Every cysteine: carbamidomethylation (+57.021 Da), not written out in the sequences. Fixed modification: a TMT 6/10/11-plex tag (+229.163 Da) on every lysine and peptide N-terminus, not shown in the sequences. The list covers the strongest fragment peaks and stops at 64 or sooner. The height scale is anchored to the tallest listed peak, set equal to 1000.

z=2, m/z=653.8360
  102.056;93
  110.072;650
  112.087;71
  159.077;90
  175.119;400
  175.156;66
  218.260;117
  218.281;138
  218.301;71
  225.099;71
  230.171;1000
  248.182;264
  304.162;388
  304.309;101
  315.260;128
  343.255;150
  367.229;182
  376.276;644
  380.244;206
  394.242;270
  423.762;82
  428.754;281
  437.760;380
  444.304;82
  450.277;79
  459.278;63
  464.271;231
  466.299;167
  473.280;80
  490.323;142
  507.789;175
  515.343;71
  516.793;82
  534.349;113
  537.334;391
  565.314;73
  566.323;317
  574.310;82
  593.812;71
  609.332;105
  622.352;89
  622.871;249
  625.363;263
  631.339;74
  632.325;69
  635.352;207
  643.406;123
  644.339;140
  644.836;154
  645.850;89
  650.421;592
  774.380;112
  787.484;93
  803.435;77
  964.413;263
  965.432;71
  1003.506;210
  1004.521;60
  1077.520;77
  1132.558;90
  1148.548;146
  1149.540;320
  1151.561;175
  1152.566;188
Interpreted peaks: 102.056: immonium E, 112.087: immonium R-NH3, 175.119: y1+, 230.171: cleaved tag, 304.162: y2+, 315.260: a1+, 343.255: b1+, 444.304: b2+, 515.343: b3+, 643.406: b4+, 644.836: p-H2O++, 803.435: b5+, 964.413: y8+, 1003.506: b7+, 1132.558: b8+
Best candidate: LTAQCAEER (prob. 99%)
Chemical formula: C50[13C]4H92N15[15N]O19S; Monoisotopic mass: 1305.6550 Da; Source protein: receptor protein serine/threonine kinase (Bmpr2, F1LQC5); Protein positions: 506-514; Organism: Rattus norvegicus; Precursor neutral mass: 1305.657 Da; Residues whose order the peaks leave open: A6-E7

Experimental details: Species sampled: Rattus norvegicus. Conditions of this sample: material: adenohypophysis; multiplexed conditions: negative control and GnRH (gonadorelin) treated. The proteins were cleaved with trypsin. Instrument: Q Exactive HF; fragmentation: HCD.